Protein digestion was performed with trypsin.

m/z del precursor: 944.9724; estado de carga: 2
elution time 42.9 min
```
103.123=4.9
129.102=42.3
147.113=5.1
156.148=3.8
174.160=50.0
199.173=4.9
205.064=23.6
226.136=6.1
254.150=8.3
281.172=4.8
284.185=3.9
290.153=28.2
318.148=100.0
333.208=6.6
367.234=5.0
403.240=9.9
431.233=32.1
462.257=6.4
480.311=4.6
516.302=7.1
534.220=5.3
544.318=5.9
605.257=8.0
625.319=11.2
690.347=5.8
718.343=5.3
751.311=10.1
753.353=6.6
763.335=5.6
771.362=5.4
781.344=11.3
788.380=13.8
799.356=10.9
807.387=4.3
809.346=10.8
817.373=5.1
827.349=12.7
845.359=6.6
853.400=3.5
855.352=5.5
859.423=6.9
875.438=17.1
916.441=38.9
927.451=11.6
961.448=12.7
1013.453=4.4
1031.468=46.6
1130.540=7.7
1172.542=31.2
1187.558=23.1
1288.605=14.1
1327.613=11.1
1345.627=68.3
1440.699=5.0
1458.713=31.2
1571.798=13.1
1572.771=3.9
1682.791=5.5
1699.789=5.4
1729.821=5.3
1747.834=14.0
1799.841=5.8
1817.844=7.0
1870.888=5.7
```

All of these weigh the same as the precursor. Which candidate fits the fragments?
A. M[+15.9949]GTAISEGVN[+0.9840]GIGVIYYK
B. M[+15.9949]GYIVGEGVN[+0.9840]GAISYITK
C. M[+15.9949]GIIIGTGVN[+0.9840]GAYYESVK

C

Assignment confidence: 99%
Annotation:
- 129.102: y(1)-H2O+
- 147.113: y(1)+
- 205.064: b(2)+
- 254.150: b(3)-CH4SO+
- 290.153: a(3)+
- 318.148: b(3)+
- 367.234: b(4)-CH4SO+
- 403.240: a(4)+
- 431.233: b(4)+
- 462.257: y(4)+
- 544.318: b(5)+
- 625.319: y(5)+
- 771.362: y(6)-NH3+
- 788.380: y(6)+
- 859.423: y(7)+
- 916.441: y(8)+
- 1013.453: y(9)-H2O+
- 1031.468: y(9)+
- 1130.540: y(10)+
- 1187.558: y(11)+
- 1288.605: y(12)+
- 1327.613: y(13)-H2O+
- 1345.627: y(13)+
- 1440.699: y(14)-H2O+
- 1458.713: y(14)+
- 1571.798: y(15)+